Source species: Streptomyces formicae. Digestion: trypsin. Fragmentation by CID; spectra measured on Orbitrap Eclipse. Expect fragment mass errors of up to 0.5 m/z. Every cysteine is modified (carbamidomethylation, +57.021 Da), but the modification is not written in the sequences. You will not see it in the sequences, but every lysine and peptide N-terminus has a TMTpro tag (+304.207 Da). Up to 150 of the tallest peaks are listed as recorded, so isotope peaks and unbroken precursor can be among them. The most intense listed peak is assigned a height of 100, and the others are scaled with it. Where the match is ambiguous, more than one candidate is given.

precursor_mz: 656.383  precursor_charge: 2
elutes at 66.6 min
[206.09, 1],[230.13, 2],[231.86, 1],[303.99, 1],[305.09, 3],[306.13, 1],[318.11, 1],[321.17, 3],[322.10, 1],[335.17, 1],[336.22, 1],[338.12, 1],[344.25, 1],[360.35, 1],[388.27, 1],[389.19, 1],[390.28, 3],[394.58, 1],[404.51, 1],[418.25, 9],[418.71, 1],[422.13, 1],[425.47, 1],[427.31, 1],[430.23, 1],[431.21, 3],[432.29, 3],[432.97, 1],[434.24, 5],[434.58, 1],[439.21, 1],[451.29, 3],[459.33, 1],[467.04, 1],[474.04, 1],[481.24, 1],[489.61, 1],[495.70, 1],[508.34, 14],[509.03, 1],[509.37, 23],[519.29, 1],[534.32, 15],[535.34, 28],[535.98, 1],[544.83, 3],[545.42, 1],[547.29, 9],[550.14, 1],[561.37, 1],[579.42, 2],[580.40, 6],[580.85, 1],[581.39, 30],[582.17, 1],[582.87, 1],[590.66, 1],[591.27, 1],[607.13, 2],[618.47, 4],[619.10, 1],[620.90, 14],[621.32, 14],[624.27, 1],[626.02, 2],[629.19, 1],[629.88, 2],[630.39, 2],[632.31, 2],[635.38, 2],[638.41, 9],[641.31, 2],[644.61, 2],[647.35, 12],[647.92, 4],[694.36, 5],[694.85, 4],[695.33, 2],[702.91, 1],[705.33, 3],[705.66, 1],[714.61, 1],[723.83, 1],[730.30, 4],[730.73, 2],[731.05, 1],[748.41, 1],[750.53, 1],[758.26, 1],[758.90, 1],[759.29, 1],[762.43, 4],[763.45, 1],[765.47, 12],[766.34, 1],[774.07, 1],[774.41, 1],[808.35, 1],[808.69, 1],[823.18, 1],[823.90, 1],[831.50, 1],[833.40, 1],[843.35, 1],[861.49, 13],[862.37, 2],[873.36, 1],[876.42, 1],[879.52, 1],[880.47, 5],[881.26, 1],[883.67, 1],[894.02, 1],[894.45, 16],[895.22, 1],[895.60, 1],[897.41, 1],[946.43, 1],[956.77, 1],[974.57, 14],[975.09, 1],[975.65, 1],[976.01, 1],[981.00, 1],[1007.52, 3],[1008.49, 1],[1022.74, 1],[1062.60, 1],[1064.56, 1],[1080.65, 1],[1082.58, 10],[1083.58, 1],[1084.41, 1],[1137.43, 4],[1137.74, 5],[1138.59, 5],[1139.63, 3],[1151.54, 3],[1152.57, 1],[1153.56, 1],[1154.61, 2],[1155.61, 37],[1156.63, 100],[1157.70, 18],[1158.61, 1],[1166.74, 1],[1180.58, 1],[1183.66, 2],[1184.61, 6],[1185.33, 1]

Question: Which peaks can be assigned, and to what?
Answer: 451.29 -> y3, 694.36 -> y6, 765.47 -> y7, 894.45 -> y8, 418.25 -> b1, 547.29 -> b2, 618.47 -> b3, 705.33 -> b4, 762.43 -> b5, 861.49 -> b6, 974.57 -> b7, 1137.74 -> b8, 321.17 -> y2-NH3, 434.24 -> y3-NH3, 390.28 -> a1, 647.35 -> prec-H2O++, 763.45 -> b5 isotope, 766.34 -> y7 isotope, 862.37 -> b6 isotope

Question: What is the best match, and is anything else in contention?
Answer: LEASGVLYR
Estimated confidence: 0.99

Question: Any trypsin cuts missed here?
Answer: None present.